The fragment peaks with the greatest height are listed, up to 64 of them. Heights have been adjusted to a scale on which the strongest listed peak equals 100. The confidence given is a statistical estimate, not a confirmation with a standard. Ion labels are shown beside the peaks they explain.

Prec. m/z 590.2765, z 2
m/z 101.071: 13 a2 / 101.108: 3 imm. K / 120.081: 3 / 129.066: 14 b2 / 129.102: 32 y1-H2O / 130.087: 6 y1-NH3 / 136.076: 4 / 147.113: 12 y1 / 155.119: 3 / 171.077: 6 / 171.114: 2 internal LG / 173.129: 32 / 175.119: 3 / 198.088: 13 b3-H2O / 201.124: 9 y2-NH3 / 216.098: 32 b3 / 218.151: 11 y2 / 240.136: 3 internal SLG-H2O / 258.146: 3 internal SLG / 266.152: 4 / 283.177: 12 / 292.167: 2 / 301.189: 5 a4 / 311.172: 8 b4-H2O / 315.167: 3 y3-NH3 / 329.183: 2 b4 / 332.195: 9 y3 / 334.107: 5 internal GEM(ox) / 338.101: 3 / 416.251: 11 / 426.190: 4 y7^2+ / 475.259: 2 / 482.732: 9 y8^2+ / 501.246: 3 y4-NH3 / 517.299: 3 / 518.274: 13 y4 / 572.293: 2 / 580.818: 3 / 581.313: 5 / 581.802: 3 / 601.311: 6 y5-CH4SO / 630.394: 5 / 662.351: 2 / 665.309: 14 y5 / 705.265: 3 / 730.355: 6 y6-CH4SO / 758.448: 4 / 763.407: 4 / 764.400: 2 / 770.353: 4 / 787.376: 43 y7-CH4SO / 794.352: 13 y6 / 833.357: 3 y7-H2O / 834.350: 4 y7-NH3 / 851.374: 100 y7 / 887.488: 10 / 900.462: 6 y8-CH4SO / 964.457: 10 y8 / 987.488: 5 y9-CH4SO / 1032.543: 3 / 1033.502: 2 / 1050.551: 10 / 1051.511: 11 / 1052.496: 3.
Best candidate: GASLGEM(ox)WNAK
Match confidence: 99%
Chemical formula: C50H78N14O17S | Theoretical neutral mass: 1178.5390 Da | Intensity explained: 72% | Backbone bonds with an ion: 9 of 10 | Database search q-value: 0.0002 | Organism: Methanococcus maripaludis | Precursor neutral mass: 1178.538 Da | Order not shown by the fragments: G1-A2

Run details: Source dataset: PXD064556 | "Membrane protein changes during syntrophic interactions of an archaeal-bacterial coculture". The study covers Nitratidesulfovibrio vulgaris str. Hildenborough and Methanococcus maripaludis S2. Experimental condition: treatment: monoculture; material: whole cells; medium: CCMA medium, anaerobic, 37 °C; time: stationary phase. Digest: trypsin. Mass spectrometer Orbitrap Exploris 480, fragmentation HCD.